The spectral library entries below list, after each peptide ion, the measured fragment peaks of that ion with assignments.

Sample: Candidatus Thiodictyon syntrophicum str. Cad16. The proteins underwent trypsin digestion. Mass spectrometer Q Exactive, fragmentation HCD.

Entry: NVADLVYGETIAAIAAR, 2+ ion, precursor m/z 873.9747
120.081 42
121.302 18
122.736 20
126.179 23
133.076 44
141.102 32
169.097 38
175.119 49 y1
186.124 354 a2
195.854 31
207.113 37
212.102 32
214.118 329 b2
222.194 26
226.903 32
228.134 36
235.108 45
247.512 32
285.156 68 b3
300.154 75 internal ADL
317.193 75 y3
334.175 62
353.218 47
383.154 33 b4-NH3
400.182 288 b4
468.245 57
485.272 86 a5
496.240 87 b5-NH3
513.266 135 b5
572.351 69 y6
587.136 35
595.512 43
612.336 83 b6
671.577 44
786.483 142 y8
882.223 46
915.526 135 y9
972.548 657 y10
1040.292 56
1135.609 999 y11
1234.681 427 y12
1347.762 78 y13
1462.792 74 y14
1533.820 174 y15
ID confidence: 99%

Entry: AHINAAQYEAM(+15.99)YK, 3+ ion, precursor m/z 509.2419
129.102 128 y1-H2O
136.075 957 imm. Y
147.113 126 y1
148.740 68
154.830 82
159.076 87
159.353 66
160.445 68
173.092 158
187.107 384
200.139 120
209.103 549 b2
212.102 89
220.092 89
233.132 94
247.106 131
257.124 101 internal NAA
260.209 90
272.125 97
275.656 92
310.176 157 y2
312.585 90
314.969 97
322.187 172 b3
330.111 101
355.827 116
385.218 155
436.230 232 b4
464.250 185 y4-CH4SO
479.270 158 a5
507.266 999 b5
528.247 183 y4
572.294 113
578.305 551 b6
586.229 135
593.291 385 y5-CH4SO
599.350 181
645.353 233
651.013 106
651.801 119
657.291 211 y5
665.796 137
706.360 441 b7
746.459 124
756.355 191 y6-CH4SO
782.065 120
820.351 439 y6
845.469 147
ID confidence: 99%

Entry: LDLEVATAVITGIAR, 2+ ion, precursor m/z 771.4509
120.081 52
130.855 46
132.260 32
134.579 39
136.076 43
142.159 42
144.339 37
147.113 45
160.716 40
161.993 42
164.876 48
169.133 96
170.782 40
175.119 75 y1
183.149 55
184.961 42
197.129 52
199.180 48
223.107 59
227.176 52
229.118 319 b2
232.596 53
233.244 53
243.134 319 internal LE
244.165 53
246.156 90 y2
249.903 49
290.657 56
296.196 55
300.305 59
301.747 61
303.377 53
310.212 87
324.618 59
336.777 66
336.804 57
342.202 227 b3
342.799 55
349.330 69
358.160 98 internal DLE
380.121 59
416.260 97 y4
455.747 54
457.229 74 internal DLEV
471.244 127 b4
517.305 93 y5
529.299 134
553.983 63
729.461 553 y7
747.793 78
784.845 85
800.497 375 y8
901.546 842 y9
954.574 100 y10-H2O
962.512 79
972.583 999 y10
982.580 81
1071.654 388 y11
1200.696 120 y12
1270.910 74
ID confidence: 99%